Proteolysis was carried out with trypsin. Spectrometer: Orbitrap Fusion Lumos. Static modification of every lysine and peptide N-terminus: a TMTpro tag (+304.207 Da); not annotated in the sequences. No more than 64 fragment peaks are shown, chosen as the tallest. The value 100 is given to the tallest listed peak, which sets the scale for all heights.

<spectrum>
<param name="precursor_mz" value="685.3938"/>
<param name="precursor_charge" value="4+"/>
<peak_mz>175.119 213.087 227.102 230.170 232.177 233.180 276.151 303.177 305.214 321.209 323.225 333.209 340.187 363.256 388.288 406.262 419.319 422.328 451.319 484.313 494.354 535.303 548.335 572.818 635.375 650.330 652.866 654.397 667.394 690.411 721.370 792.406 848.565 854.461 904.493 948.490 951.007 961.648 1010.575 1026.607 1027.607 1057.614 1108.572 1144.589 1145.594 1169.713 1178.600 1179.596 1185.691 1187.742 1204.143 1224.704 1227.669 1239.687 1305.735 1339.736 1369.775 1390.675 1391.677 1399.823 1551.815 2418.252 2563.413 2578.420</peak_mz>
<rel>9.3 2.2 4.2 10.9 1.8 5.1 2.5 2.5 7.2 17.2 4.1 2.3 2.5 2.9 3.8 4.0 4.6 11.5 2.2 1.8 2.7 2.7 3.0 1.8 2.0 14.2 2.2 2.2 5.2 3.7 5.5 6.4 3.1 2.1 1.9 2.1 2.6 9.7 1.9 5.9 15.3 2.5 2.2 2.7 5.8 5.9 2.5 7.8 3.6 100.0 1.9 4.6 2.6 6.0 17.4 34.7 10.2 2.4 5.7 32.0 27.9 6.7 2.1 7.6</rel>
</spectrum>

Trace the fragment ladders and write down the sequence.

The precursor m/z of 685.3938 at charge 4+ translates to a neutral mass of 2737.546 Da.

y series, reading in from the C-terminus, initial value water plus a proton (19.018):
y1 175.119: +156.101 = R
y2 303.177: +128.058 = Q
y4 848.565: +545.388 = tentatively K(+304.21) + L/I, order unknown
y5 961.648: +113.083 = L/I
y7 1187.742: +226.094 = tentatively E + P, order unknown
y9 1399.823: +212.081 = tentatively D + P, order unknown
Final y -> MH+: 1338.73 = an unassigned stretch

b ions read from the N-terminal end; the starting point is a proton (1.007):
b1 406.262: +405.255 = T with the terminal +304.21
b2 535.303: +129.041 = E
b3 650.330: +115.027 = D
b4 721.370: +71.040 = A
b5 792.406: +71.036 = A
b6 1224.704: +432.298 = K(+304.21)
b7 1339.736: +115.032 = D
b9 1551.815: +212.079 = tentatively D + P, order unknown

These singly charged ions give only part of the sequence: TEDAAKD<212.079><226.094>L<545.388>QR. Mass does not tell L from I, so L stands for either.

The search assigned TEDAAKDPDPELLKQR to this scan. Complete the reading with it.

Gap 212.079 -> PD (212.080)
Gap 226.094 -> PE (226.095)
Gap 545.388 -> LK(+304.21) (545.386)
Calculated mass 2737.543 Da; observed 2737.546 Da.

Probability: 99%
Peak labels:
175.119 → y1
213.087 → int DP
227.102 → int PE
303.177 → y2
305.214 → whole tag
340.187 → int PEL
406.262 → b1
535.303 → b2
548.335 → int KD
650.330 → b3
690.411 → int DAAK
721.370 → b4
792.406 → b5
848.565 → y4
961.648 → y5
1187.742 → y7
1224.704 → b6
1339.736 → b7
1369.775 → parent++
1399.823 → y9
1551.815 → b9